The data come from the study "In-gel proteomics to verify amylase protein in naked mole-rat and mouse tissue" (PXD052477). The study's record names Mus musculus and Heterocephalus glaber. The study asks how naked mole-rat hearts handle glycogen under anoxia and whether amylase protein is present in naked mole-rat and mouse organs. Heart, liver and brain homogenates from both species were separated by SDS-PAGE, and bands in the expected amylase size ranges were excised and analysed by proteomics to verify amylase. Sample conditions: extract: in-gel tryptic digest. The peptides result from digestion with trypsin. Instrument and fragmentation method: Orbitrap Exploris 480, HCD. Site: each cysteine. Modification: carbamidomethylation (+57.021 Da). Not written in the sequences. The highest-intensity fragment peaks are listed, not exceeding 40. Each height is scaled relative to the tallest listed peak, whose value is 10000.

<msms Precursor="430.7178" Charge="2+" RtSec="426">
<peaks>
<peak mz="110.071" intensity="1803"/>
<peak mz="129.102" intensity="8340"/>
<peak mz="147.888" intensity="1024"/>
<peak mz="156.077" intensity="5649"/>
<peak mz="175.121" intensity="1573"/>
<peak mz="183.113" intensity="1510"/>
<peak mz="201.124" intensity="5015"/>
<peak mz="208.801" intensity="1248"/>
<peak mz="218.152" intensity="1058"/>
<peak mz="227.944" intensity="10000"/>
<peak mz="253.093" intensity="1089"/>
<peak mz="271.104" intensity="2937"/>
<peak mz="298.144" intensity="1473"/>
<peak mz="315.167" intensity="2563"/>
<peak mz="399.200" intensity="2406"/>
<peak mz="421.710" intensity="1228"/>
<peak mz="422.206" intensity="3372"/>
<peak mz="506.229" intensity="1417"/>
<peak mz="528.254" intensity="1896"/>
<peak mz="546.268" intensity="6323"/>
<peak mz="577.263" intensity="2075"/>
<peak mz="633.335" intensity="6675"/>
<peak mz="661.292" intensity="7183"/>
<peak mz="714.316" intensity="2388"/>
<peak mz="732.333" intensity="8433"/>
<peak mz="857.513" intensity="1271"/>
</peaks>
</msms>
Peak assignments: 156.077 [y(1) +H], 271.104 [y(2) +D], 399.200 [y(3) +K], 546.268 [y(4) +F], 661.292 [y(5) +N(deam)], 732.333 [y(6) +A], 315.167 [b(3) +KAN(deam)], 253.093 [y(2)-H2O], 528.254 [y(4)-H2O], 714.316 [y(6)-H2O], 183.113 [b(2)-NH3], 298.144 [b(3)-NH3], 421.710 [precursor-H2O²⁺], 422.206 [precursor-NH3²⁺], 506.229 [int(N(deam)FKD)], 110.071 [immonium H]
Top candidate: KAN(deam)FKDH (prob. 0.99)
PTMs: deamidation on N3
Elemental formula: C38H57N11O12
Bond coverage: 6 of 6
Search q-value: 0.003
Precursor neutral mass: 859.421 Da
Residues whose order the peaks leave open: none